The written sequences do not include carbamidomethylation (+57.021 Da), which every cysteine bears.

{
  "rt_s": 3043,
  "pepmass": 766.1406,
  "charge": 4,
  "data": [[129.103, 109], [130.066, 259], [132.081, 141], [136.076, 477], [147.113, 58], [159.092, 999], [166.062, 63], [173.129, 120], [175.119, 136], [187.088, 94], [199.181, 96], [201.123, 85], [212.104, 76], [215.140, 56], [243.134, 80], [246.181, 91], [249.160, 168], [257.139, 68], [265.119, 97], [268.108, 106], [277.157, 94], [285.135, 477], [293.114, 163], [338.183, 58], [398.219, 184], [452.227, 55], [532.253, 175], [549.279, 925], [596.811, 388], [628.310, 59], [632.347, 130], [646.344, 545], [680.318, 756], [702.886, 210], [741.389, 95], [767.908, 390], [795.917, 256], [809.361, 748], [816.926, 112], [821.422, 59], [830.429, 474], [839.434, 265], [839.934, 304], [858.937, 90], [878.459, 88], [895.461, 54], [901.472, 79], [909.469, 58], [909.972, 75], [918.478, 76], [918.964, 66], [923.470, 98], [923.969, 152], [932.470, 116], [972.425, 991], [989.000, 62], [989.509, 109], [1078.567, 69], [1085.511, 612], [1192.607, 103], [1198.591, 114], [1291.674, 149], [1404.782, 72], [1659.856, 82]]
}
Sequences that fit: {"FHLTEIHSLNVLEGSWILYEMPNYR": 0.99}
Mass error: +5.4 ppm; Cleavages seen: 20 of 24; Observed mass: 3060.533 Da; Order not shown by the fragments: F1-H2, T4-E5, S8-L9, E13-G14
Peak assignments:
136.076,imm(Y)
159.092,imm(W)
173.129,internal SL-CO
175.119,y(1)
201.123,internal SL
212.104,internal PN
215.140,internal LT
243.134,internal EI
249.160,internal LY-CO
257.139,a(2)
265.119,internal YE-CO
277.157,internal LY
285.135,b(2)
293.114,internal YE
338.183,y(2)
398.219,b(3)
452.227,y(3)
532.253,y(4)-NH3
549.279,y(4)
596.811,b(10)++
628.310,b(5)
646.344,b(11)++
680.318,y(5)
702.886,b(12)++
741.389,b(6)
795.917,b(14)++
809.361,y(6)
830.429,b(15)-H2O++
839.434,b(15)++
839.934,b(15)++ iso1
878.459,b(7)
923.470,b(16)-H2O++
923.969,b(16)-NH3++
932.470,b(16)++
972.425,y(7)
1078.567,b(9)
1085.511,y(8)
1192.607,b(10)
1198.591,y(9)
1291.674,b(11)
1659.856,b(15)-H2O

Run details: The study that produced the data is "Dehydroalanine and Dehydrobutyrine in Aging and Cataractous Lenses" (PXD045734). Organism of origin: Homo sapiens. The sample: material: lens fiber cells; extract: urea-soluble fraction. Peptides were generated by digestion with trypsin. Setup: Q Exactive, HCD.